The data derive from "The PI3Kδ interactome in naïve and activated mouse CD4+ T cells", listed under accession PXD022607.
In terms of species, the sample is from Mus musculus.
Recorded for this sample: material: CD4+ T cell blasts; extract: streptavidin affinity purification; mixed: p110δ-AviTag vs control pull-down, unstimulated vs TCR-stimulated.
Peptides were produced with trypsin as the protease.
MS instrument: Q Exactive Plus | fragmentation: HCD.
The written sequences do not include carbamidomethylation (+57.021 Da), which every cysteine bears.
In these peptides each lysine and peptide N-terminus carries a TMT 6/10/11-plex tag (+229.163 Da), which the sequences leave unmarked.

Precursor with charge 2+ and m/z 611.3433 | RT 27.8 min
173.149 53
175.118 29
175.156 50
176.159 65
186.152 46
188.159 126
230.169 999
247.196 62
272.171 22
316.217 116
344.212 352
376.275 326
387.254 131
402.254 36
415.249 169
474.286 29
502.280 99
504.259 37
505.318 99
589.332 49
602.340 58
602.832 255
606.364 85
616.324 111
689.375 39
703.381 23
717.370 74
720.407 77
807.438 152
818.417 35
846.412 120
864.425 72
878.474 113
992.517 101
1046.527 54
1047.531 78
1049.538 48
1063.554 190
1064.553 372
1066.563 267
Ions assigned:
  230.169 tag ion
  316.217 a1
  344.212 b1
  376.275 y1
  387.254 a2
  415.249 b2
  474.286 a3
  502.280 b3
  505.318 y2
  589.332 y3-NH3
  602.340 precursor-H2O++
  602.832 precursor-NH3++
  606.364 y3
  616.324 b4
  689.375 a5
  703.381 y4-NH3
  717.370 b5
  720.407 y4
  807.438 y5
  818.417 a6
  846.412 b6
  878.474 y6
Candidate: NASNTEK, 99%
Modifications: only the fixed ones | Elemental formula: C45[13C]8H90N12[15N]2O18 | Intensity explained: 67% | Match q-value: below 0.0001 | Source protein: Nucleosome assembly protein 1-like 4 (Nap1l4, Q78ZA7) | Location: 20-26 | Organism: Mus musculus | Stretches of unproven order: none